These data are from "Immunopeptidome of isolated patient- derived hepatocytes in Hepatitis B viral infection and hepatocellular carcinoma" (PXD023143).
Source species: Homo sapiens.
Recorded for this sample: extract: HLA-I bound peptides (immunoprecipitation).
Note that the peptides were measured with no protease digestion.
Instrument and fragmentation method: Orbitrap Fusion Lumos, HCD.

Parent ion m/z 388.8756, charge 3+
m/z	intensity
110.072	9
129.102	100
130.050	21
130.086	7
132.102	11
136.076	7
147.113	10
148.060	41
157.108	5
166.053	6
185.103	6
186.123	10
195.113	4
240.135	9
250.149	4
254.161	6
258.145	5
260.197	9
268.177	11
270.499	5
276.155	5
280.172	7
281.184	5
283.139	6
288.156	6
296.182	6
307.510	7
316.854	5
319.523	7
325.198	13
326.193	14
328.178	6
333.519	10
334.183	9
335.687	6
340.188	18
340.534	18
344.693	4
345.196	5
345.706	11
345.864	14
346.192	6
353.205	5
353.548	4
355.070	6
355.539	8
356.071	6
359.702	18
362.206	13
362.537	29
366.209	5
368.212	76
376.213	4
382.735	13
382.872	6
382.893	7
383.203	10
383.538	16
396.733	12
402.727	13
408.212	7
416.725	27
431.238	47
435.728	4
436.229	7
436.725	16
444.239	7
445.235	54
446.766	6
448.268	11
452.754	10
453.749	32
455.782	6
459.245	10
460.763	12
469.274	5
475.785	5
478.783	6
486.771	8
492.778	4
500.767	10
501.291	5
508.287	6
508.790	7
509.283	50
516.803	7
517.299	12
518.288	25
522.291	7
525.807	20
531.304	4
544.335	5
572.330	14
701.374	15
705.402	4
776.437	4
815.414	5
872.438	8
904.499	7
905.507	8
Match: RRYLENGKE
Posterior probability: 99%
Alternative assignments: n/a
Theoretical neutral mass: 1163.6047 Da; Error: +0.2 ppm; Share of listed intensity explained: 28%; Cleavages seen: 5 of 8; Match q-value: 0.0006; Precursor neutral mass: 1163.605 Da
Peaks accounted for:
  130.050 y1-H2O
  136.076 imm(Y)
  148.060 y1
  157.108 b2^2
  258.145 y2-H2O
  276.155 y2
  296.182 b2-NH3
  359.702 b5^2
  382.872 p-H2O^3
  383.203 p-NH3^3
  408.212 b6-NH3^2
  416.725 b6^2
  436.229 b7-H2O^2
  436.725 b7-NH3^2
  445.235 b7^2
  459.245 b3-NH3
  500.767 b8-NH3^2
  509.283 b8^2
  572.330 b4-NH3
  701.374 b5-NH3
  815.414 b6-NH3
  872.438 b7-NH3
Looks chimeric with: KRYKEAQKI, 3+, precursor 388.57. Ions: y1 132.102, y2 260.197, b3 448.268, b5 705.402, b6 776.437, b7 904.499